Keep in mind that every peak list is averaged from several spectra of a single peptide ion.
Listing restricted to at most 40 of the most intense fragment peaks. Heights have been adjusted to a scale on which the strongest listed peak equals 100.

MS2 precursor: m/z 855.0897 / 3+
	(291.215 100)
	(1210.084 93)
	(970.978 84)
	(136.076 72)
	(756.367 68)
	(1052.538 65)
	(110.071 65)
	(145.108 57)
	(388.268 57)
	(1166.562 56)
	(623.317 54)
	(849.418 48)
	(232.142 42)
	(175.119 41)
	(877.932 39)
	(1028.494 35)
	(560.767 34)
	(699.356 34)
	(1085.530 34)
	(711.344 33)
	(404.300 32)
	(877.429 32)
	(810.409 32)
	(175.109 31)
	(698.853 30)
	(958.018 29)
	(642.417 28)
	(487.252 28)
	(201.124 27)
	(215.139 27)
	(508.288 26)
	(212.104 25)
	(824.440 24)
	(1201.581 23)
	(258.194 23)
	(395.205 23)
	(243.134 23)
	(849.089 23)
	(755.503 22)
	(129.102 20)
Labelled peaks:
ion	m/z
y1 +R	175.12
y6	711.34
y7 +V	810.41
y9 +LE	1052.54
y16 2+	970.98
y17 2+ +D	1028.49
y19 2+ +YL	1166.56
b1 +[+144.1021]-S	232.14
b2 +Y	395.21
b3 +L	508.29
b4 +D	623.32
b10 2+	698.85
b11 2+ +D	756.37
b13 2+ +LE	877.43
precursor-H2O 3+	849.09
precursor-NH3 3+	849.42
internal-VT	201.12
internal-LE-CO	215.14
internal-LE	243.13
imm Y	136.08
cleaved tag	145.11
b10 2+ 13C	699.36
b13 2+ 13C	877.93
Best hit: [+144.1021]-SYLDNFQRLDDLEVTFNSSR, probable, 90%
Mods: an iTRAQ 4-plex tag on the N-terminus
Protein: P-type sodium-transporting ATPase4 (ATP4, A0A143ZZK9)
Protein positions: 599-618

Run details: The biological material was derived from Plasmodium falciparum. These are HCD spectra.